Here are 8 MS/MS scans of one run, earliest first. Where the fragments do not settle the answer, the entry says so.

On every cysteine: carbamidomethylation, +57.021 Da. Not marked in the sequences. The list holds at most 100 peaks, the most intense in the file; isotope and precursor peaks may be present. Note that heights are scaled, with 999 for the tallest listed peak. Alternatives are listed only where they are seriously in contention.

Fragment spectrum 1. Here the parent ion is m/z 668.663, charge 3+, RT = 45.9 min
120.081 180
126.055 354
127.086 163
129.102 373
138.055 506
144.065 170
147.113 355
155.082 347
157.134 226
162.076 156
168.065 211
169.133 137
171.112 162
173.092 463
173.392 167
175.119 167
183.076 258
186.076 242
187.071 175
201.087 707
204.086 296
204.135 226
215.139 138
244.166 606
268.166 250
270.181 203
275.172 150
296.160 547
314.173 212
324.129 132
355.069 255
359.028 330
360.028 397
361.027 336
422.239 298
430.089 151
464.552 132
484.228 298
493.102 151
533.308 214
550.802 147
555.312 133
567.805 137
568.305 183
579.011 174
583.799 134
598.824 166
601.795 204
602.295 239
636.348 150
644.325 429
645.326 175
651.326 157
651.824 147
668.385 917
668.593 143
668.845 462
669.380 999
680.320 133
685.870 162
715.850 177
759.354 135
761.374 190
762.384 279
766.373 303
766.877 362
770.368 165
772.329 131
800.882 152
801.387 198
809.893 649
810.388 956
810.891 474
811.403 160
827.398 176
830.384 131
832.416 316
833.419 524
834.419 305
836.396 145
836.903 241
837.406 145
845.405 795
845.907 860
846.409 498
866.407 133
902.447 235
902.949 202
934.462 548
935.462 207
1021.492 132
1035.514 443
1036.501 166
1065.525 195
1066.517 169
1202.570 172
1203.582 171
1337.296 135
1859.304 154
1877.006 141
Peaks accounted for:
m/z 120.081: Imm-F
m/z 129.102: y1-H2O
m/z 147.113: y1
m/z 173.092: a2
m/z 183.076: b2-H2O
m/z 201.087: b2
m/z 244.166: y2
m/z 296.160: b3-H2O
m/z 314.173: b3
m/z 601.795: y11^2+
m/z 602.295: y11^2+ isotope
m/z 651.326: y12^2+
m/z 651.824: y12^2+ isotope
m/z 715.850: y13^2+
m/z 766.373: y14^2+
m/z 766.877: y14^2+ isotope
m/z 800.882: y15-H2O^2+
m/z 801.387: b8
m/z 809.893: y15^2+
m/z 810.388: y15^2+ isotope
m/z 810.891: y15^2+ 2nd isotope
m/z 836.396: y16-H2O^2+
m/z 836.903: y16-NH3^2+
m/z 837.406: y16-NH3^2+ isotope
m/z 845.405: y16^2+
m/z 845.907: y16^2+ isotope
m/z 846.409: y16^2+ 2nd isotope
m/z 1065.525: y10
m/z 1202.570: y11
m/z 1203.582: y11 isotope
Call: EALASTEVHGSGKDEFTPK at M+1
Confidence: almost certain

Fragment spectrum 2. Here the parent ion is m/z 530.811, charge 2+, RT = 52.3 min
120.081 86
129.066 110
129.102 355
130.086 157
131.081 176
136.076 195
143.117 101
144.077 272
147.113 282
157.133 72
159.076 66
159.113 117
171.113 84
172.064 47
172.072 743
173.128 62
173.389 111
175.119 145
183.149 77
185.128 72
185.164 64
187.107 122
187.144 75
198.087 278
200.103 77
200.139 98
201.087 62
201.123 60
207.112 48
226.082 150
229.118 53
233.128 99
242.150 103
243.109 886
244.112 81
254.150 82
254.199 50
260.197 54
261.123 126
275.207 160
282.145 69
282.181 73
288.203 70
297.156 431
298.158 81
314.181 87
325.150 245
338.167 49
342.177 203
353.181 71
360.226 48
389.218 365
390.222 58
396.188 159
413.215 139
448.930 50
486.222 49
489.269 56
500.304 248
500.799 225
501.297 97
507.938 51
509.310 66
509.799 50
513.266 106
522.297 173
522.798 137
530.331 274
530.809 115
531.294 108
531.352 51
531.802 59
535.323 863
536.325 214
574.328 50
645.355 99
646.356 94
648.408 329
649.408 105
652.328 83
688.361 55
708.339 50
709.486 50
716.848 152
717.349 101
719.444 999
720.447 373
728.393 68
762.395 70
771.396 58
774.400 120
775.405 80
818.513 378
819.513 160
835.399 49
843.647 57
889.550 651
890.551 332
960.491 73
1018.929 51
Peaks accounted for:
m/z 129.102: y1-H2O
m/z 130.086: y1-NH3
m/z 136.076: Imm-Y
m/z 143.117: int. AV-CO
m/z 144.077: a1
m/z 147.113: y1
m/z 157.133: int. AL-CO
m/z 171.113: int. AV
m/z 172.072: b1
m/z 185.128: int. AL
m/z 226.082: b2-NH3
m/z 233.128: int. PY-CO
m/z 242.150: int. AVA
m/z 243.109: b2
m/z 244.112: b2 isotope
m/z 261.123: int. PY
m/z 275.207: y2
m/z 282.181: int. ALP
m/z 314.181: a3
m/z 325.150: b3-NH3
m/z 342.177: b3
m/z 360.226: y6^2+
m/z 389.218: int. PYK
m/z 390.222: int. PYK isotope
m/z 396.188: b4-NH3
m/z 413.215: b4
m/z 522.297: parent-NH3^2+
m/z 522.798: parent-NH3^2+ isotope
m/z 530.809: parent^2+
m/z 535.323: y4
m/z 536.325: y4 isotope
m/z 648.408: y5
m/z 649.408: y5 isotope
m/z 719.444: y6
m/z 720.447: y6 isotope
m/z 818.513: y7
m/z 819.513: y7 isotope
m/z 889.550: y8
m/z 890.551: y8 isotope
Call: (carb)-QAVALPYKK
Confidence: highly likely

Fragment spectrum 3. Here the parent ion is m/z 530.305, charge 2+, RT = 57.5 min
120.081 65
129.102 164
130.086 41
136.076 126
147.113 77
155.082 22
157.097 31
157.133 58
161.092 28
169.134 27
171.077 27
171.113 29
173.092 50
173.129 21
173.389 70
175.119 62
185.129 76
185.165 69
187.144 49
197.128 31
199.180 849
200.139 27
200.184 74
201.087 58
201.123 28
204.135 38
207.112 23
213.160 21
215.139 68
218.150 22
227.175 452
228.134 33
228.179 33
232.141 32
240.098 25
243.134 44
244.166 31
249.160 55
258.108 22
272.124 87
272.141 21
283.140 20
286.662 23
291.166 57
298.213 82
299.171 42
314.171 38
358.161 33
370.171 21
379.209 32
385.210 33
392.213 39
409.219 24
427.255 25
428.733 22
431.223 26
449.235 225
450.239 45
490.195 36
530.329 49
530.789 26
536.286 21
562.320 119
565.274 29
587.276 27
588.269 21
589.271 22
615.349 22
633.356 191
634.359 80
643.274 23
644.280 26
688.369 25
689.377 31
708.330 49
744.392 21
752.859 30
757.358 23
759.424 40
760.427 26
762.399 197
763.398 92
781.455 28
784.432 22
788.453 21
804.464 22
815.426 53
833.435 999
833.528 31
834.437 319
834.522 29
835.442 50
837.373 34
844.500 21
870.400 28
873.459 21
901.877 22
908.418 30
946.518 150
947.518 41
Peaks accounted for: no ion series assigned
Call: none found

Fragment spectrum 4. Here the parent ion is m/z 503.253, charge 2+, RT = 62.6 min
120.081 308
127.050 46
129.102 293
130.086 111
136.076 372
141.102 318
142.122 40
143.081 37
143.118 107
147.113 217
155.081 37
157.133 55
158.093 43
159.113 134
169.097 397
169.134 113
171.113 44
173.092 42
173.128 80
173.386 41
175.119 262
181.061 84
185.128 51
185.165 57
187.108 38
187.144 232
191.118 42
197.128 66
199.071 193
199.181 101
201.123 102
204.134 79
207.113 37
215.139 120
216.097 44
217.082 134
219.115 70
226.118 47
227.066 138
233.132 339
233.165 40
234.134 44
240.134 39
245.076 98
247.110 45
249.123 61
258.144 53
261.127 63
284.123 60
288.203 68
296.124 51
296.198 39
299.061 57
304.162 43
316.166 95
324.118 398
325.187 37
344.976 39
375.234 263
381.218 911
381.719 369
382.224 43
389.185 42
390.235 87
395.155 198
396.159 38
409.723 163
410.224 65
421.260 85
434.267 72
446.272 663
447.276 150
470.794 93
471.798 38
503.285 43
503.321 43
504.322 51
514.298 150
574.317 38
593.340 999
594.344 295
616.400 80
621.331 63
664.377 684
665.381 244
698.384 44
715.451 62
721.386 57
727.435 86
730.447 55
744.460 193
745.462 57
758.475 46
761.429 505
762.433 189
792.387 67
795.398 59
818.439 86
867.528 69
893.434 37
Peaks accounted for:
m/z 120.081: Imm-F
m/z 141.102: int. PA-CO
m/z 158.093: y1-NH3
m/z 169.097: int. PA
m/z 173.128: int. SI-CO
m/z 175.119: y1
m/z 191.118: int. AF-CO
m/z 201.123: int. SI
m/z 217.082: a2
m/z 219.115: int. AF
m/z 227.066: b2-H2O
m/z 245.076: b2
m/z 284.123: int. DPA
m/z 288.203: y2
m/z 316.166: int. PAF
m/z 324.118: b3-H2O
m/z 375.234: y3
m/z 381.218: y7^2+
m/z 381.719: y7^2+ isotope
m/z 382.224: y7^2+ 2nd isotope
m/z 395.155: b4-H2O
m/z 396.159: b4-H2O isotope
m/z 446.272: y4
m/z 447.276: y4 isotope
m/z 593.340: y5
m/z 594.344: y5 isotope
m/z 664.377: y6
m/z 665.381: y6 isotope
m/z 761.429: y7
m/z 762.433: y7 isotope
Call: EDPAFASIR
Confidence: almost certain

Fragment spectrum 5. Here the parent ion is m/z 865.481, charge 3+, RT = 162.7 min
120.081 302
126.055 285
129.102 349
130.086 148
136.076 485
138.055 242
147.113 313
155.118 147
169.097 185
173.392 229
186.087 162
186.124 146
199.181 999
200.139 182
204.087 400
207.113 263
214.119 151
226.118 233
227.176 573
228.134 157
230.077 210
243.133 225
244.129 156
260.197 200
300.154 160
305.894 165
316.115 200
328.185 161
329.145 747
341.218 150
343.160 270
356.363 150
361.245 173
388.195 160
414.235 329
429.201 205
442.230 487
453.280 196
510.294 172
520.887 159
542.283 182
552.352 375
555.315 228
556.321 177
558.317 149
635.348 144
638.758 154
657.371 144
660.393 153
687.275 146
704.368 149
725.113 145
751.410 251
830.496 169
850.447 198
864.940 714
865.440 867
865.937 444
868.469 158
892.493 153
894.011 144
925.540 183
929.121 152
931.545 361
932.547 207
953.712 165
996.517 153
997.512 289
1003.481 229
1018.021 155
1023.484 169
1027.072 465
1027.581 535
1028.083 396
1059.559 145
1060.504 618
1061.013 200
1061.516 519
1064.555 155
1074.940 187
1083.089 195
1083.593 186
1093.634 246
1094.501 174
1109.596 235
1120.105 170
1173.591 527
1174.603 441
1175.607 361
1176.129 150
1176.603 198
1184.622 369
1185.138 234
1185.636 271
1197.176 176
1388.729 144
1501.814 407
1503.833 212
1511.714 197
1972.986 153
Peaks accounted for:
m/z 129.102: y1-H2O
m/z 130.086: y1-NH3
m/z 147.113: y1
m/z 199.181: a2
m/z 227.176: b2
m/z 260.197: y2
m/z 300.154: int. IEG
m/z 316.115: int. EGE
m/z 341.218: int. AVLG
m/z 361.245: y3
m/z 429.201: int. IEGE
m/z 453.280: int. PNLK
m/z 542.283: b5
m/z 552.352: int. PNLKV
m/z 660.393: y6
m/z 751.410: y13^2+
m/z 830.496: y8
m/z 931.545: y9
m/z 932.547: y9 isotope
m/z 1027.072: y18^2+
m/z 1027.581: y18^2+ isotope
m/z 1028.083: y18^2+ 2nd isotope
m/z 1083.089: y19-NH3^2+
m/z 1083.593: y19-NH3^2+ isotope
m/z 1093.634: b10
m/z 1120.105: y20^2+
m/z 1176.129: y21-NH3^2+
m/z 1184.622: y21^2+
m/z 1501.814: y13
Call: IIEGEPNLKVPGN(hexnac)VTAVLGETLK
Confidence: highly likely

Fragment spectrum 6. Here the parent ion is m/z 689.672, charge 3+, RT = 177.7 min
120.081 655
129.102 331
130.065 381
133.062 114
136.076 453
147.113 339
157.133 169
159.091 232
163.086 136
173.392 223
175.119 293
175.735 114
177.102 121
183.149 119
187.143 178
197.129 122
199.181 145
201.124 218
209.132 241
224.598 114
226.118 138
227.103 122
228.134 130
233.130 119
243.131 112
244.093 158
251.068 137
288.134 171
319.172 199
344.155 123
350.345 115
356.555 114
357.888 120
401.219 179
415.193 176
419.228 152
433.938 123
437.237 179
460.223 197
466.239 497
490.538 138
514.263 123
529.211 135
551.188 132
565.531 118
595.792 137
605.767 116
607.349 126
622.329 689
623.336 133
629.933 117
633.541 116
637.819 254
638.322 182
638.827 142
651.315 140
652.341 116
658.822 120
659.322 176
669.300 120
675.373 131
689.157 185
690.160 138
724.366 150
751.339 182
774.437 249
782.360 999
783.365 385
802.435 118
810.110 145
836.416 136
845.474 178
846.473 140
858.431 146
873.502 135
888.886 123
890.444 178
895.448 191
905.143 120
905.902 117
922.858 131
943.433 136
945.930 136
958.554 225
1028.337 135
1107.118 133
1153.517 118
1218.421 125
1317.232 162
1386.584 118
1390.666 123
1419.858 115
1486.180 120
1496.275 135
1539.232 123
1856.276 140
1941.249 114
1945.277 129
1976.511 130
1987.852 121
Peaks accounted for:
m/z 120.081: Imm-F
m/z 175.119: y1
m/z 319.172: y3
m/z 344.155: b4
m/z 415.193: b5
m/z 466.239: y4
m/z 514.263: b6
m/z 622.329: y6
m/z 623.336: y6 isotope
m/z 724.366: b8-H2O
m/z 782.360: y7
m/z 783.365: y7 isotope
m/z 895.448: y8
Call: AGTNAVDLSVDQLCGVFSGR at M+1
Confidence: highly likely

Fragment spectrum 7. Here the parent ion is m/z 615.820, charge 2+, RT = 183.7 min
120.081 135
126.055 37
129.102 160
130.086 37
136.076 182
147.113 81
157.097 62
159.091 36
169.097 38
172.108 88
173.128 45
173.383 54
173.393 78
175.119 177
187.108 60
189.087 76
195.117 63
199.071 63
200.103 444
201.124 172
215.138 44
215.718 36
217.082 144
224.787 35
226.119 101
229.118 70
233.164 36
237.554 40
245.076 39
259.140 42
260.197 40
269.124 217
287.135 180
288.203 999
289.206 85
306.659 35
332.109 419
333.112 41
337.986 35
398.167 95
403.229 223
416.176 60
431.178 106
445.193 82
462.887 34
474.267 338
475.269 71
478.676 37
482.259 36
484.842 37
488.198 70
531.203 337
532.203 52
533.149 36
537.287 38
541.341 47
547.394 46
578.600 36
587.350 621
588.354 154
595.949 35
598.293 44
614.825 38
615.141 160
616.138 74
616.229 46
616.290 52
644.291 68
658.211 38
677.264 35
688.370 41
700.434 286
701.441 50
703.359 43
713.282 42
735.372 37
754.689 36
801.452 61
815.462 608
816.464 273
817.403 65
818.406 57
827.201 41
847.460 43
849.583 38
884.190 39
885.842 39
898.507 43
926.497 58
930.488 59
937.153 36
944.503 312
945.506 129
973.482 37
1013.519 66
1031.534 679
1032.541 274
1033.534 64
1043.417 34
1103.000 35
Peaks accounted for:
m/z 169.097: int. VS-H2O
m/z 172.108: a2
m/z 175.119: y1
m/z 187.108: int. VS
m/z 189.087: int. SE-CO
m/z 199.071: int. SE-H2O
m/z 200.103: b2
m/z 201.124: int. DI-CO
m/z 217.082: int. SE
m/z 229.118: int. DI
m/z 245.076: int. ED
m/z 259.140: a3
m/z 269.124: b3-H2O
m/z 287.135: b3
m/z 288.203: y2
m/z 289.206: y2 isotope
m/z 332.109: int. SED
m/z 333.112: int. SED isotope
m/z 398.167: b4-H2O
m/z 403.229: y3
m/z 416.176: b4
m/z 431.178: int. VSED
m/z 445.193: int. SEDI
m/z 474.267: y4
m/z 475.269: y4 isotope
m/z 531.203: b5
m/z 532.203: b5 isotope
m/z 587.350: y5
m/z 588.354: y5 isotope
m/z 616.290: a6
m/z 644.291: b6
m/z 700.434: y6
m/z 701.441: y6 isotope
m/z 815.462: y7
m/z 816.464: y7 isotope
m/z 926.497: y8-H2O
m/z 944.503: y8
m/z 945.506: y8 isotope
m/z 1013.519: y9-H2O
m/z 1031.534: y9
m/z 1032.541: y9 isotope
Call: (carb)-GVSEDILADLR
Confidence: highly likely

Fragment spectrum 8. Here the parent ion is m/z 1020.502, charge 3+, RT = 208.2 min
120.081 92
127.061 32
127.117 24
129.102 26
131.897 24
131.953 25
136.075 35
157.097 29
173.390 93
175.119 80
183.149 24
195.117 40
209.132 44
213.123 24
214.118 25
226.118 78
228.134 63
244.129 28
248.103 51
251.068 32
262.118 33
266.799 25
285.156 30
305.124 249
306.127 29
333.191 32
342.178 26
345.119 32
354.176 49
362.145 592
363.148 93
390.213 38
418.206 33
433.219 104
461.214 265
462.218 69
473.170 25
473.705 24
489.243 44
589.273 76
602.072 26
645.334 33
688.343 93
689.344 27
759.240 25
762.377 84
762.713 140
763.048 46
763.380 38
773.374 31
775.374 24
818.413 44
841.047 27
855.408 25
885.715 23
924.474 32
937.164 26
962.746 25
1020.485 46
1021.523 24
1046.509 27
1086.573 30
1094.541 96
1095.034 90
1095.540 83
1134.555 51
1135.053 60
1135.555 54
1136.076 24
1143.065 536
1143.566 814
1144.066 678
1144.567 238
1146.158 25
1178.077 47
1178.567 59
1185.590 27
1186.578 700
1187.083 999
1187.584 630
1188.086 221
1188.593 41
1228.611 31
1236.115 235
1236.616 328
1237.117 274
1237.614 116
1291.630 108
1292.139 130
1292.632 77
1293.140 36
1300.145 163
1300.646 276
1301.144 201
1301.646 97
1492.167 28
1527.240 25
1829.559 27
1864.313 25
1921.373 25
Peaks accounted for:
m/z 120.081: Imm-F
m/z 129.102: int. GV-CO
m/z 136.075: Imm-Y
m/z 157.097: int. GV
m/z 175.119: y1
m/z 214.118: int. NV
m/z 228.134: int. VQ
m/z 248.103: b2
m/z 262.118: int. FGG
m/z 285.156: int. GVQ
m/z 305.124: b3
m/z 306.127: b3 isotope
m/z 342.178: int. GGVQ
m/z 362.145: b4
m/z 363.148: b4 isotope
m/z 433.219: a5
m/z 461.214: b5
m/z 462.218: b5 isotope
m/z 589.273: b6
m/z 688.343: b7
m/z 689.344: b7 isotope
m/z 773.374: y5
m/z 775.374: b8
m/z 924.474: y14^2+
m/z 1094.541: y17^2+
m/z 1095.034: y17^2+ isotope
m/z 1095.540: y17^2+ 2nd isotope
m/z 1134.555: y18-NH3^2+
m/z 1135.053: y18-NH3^2+ isotope
m/z 1135.555: y18-NH3^2+ 2nd isotope
m/z 1143.065: y18^2+
m/z 1143.566: y18^2+ isotope
m/z 1144.066: y18^2+ 2nd isotope
m/z 1144.567: y18^2+ 3rd isotope
m/z 1178.077: y19-NH3^2+
m/z 1186.578: y19^2+
m/z 1187.083: y19^2+ isotope
m/z 1187.584: y19^2+ 2nd isotope
m/z 1188.086: y19^2+ 3rd isotope
m/z 1236.115: y20^2+
m/z 1236.616: y20^2+ isotope
m/z 1237.117: y20^2+ 2nd isotope
m/z 1237.614: y20^2+ 3rd isotope
m/z 1291.630: y21-NH3^2+
m/z 1292.139: y21-NH3^2+ isotope
m/z 1292.632: y21-NH3^2+ 2nd isotope
m/z 1293.140: y21-NH3^2+ 3rd isotope
m/z 1300.145: y21^2+
m/z 1300.646: y21^2+ isotope
m/z 1301.144: y21^2+ 2nd isotope
m/z 1301.646: y21^2+ 3rd isotope
Call: (carb)-GFGGVQVSPPNENVAIYNPFRPWWER
Confidence: about even

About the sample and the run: Label-free metaproteomics of stool microbes from healthy volunteers and ulcerative colitis patients, run in parallel with 16S rRNA sequencing, to find proteins differing between the groups. A subset of samples was also enriched with a biotinylated fluorophosphonate probe to profile active serine hydrolases. Protease for the digest: trypsin. The fragmentation method was HCD, and the measurements were made on Orbitrap Fusion.